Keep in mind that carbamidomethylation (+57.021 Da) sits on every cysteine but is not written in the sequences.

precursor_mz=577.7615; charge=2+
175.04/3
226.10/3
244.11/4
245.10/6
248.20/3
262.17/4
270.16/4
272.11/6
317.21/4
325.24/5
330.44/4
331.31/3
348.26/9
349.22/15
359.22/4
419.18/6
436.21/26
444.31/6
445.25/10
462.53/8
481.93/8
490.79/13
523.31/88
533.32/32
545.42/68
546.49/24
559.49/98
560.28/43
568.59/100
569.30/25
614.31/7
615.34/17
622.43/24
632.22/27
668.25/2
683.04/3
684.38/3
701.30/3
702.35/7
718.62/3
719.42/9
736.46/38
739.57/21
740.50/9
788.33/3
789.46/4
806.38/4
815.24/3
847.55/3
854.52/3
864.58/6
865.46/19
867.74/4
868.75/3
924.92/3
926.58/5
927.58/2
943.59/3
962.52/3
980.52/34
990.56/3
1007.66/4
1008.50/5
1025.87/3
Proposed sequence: SSDENVSSTTK
ID confidence: 0.99
Mods: none; Formula: C44H75N13O23; Precursor mass error: -1.2 ppm; Organism: Staphylococcus aureus; Order not fixed by the main ion series: none
Fragment annotation:
* 175.04 = b2
* 248.20 = y2
* 272.11 = b3-H2O
* 349.22 = y3
* 419.18 = b4
* 436.21 = y4
* 481.93 = y9-H2O 2+
* 490.79 = y9 2+
* 523.31 = y5
* 533.32 = b5
* 568.59 = precursor-H2O 2+
* 614.31 = b6-H2O
* 615.34 = b6-NH3
* 622.43 = y6
* 632.22 = b6
* 701.30 = b7-H2O
* 702.35 = b7-NH3
* 719.42 = b7 or y7-NH3
* 736.46 = y7
* 788.33 = b8-H2O
* 806.38 = b8
* 847.55 = y8-H2O
* 865.46 = y8
* 962.52 = y9-H2O
* 980.52 = y9
* 1008.50 = b10

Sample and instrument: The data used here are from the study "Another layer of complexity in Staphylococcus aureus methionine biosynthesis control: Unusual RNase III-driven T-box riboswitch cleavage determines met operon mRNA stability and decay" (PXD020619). Taxon: Staphylococcus aureus subsp. aureus str. Newman. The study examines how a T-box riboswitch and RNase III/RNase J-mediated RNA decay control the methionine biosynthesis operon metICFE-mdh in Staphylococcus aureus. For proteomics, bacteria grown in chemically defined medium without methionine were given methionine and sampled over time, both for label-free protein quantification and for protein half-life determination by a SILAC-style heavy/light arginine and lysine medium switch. Conditions of this sample: strain: Newman; material: cells; medium: chemically defined medium without methionine; treatment: methionine addition after methionine deprivation; dose: 10 mM methionine. Digestion was done with trypsin. Low-resolution MS/MS; allow 0.5 m/z on fragment masses.